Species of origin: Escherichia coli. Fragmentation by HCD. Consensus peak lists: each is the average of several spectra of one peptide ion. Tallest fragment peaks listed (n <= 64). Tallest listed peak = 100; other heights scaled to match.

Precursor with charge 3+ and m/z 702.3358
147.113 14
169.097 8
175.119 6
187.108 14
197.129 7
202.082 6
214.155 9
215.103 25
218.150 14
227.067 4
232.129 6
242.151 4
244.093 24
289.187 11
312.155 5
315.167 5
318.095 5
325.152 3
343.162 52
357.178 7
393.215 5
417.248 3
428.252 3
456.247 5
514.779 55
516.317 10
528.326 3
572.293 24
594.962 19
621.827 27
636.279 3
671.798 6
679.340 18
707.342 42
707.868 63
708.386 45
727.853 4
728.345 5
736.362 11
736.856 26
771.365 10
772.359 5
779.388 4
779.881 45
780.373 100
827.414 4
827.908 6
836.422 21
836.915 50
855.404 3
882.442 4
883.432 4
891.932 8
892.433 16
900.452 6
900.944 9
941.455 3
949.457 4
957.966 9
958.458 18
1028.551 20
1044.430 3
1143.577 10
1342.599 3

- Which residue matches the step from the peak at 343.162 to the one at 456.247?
  A residue mass of 113.084, that of leucine or isoleucine (L/I), matches the observed gap of 113.085.

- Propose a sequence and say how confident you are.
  {"VDQLSNDVNAM(co2)RSDVQAAK": 0.99}

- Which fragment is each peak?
  y1 at 147.113; y2 at 218.150; y3 at 289.187; y4 at 417.248; y5 at 516.317; b2 at 215.103; b3 at 343.162; b4 at 456.247; b3-18 at 325.152; a2 at 187.108; a3 at 315.167; a4 at 428.252

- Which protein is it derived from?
  Major outer membrane lipoprotein Lpp (lpp, P69776), residues 41 to 59.

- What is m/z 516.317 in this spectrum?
  m/z 516.317 corresponds to y5, i.e. the last 5 residues (VQAAK), charge 1+.

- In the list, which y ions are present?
  y1, y2, y3, y4 and y5.

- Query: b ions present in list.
  b2, b3 and b4.